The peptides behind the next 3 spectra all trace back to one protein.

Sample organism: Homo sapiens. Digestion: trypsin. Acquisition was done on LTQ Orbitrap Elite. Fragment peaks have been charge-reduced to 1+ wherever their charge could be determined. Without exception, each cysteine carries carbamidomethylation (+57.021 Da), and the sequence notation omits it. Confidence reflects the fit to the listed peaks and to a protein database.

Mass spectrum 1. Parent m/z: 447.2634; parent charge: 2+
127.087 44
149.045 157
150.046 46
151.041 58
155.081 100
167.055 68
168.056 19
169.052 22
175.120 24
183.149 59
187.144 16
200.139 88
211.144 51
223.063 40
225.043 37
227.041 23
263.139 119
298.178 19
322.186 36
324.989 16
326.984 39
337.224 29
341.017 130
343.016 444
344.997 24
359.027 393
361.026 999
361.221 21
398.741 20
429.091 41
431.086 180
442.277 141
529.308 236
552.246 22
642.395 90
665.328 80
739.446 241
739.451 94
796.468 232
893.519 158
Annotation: a2 (127.087); b2 (155.081); y1 (175.120); internal-PLS (298.178); y7-H2O++ (361.221); y8++ (398.741); y4 (442.277); y5 (529.308); y6 (642.395); y7 (739.446); y8 (796.468); precursor (893.519)
Peptide: PGPLSPVAR [99%]

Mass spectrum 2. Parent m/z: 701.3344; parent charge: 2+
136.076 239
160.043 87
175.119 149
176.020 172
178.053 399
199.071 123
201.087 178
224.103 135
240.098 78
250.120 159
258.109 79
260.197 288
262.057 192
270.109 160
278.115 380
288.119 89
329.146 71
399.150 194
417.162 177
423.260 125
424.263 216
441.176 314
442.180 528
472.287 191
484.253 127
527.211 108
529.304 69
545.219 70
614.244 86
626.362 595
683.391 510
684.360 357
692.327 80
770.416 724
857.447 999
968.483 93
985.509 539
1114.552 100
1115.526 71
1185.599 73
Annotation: y1 (175.119); b2-H2O (199.071); internal-AE (201.087); internal-EQ-H2O (240.098); internal-EQ (258.109); b3-H2O (270.109); b3 (288.119); internal-AEQ (329.146); b4-H2O (399.150); b4 (417.162); y4 (472.287); y10-H2O++ (484.253); b5-H2O (527.211); y5 (529.304); b5 (545.219); b6-H2O (614.244); y6 (626.362); y7 (683.391); precursor-H2O++ (692.327); y8 (770.416); y9 (857.447); y10-NH3 (968.483); y10 (985.509); y11 (1114.552); y12 (1185.599)
Peptide: ESAEQSSGPGPSLR [99%]

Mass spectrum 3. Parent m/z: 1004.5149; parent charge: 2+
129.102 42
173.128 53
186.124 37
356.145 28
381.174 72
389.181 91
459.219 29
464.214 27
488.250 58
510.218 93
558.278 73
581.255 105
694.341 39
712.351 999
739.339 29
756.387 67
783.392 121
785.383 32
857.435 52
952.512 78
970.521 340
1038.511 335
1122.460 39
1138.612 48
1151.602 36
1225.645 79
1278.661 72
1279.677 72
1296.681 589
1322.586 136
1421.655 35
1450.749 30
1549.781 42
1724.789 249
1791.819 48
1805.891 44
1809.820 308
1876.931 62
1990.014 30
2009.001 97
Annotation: internal-GK (186.124); internal-PEE (356.145); internal-PGPE (381.174); b5 (459.219); internal-PGPEE (510.218); y5 (558.278); internal-PGPEEA (581.255); y7-H2O (694.341); y7 (712.351); b8 (756.387); y8 (783.392); b9 (857.435); b10-H2O (952.512); b10 (970.521); y11 (1038.511); b12 (1138.612); y12 (1151.602); b13 (1225.645); b14-H2O (1278.661); b14 (1296.681); b16 (1450.749); b19 (1805.891); b20 (1876.931)
Peptide: GSEGKPSLTLPASAPGPEEAL [99%]

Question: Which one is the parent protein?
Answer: Protein PRRC2A (PRRC2A, P48634).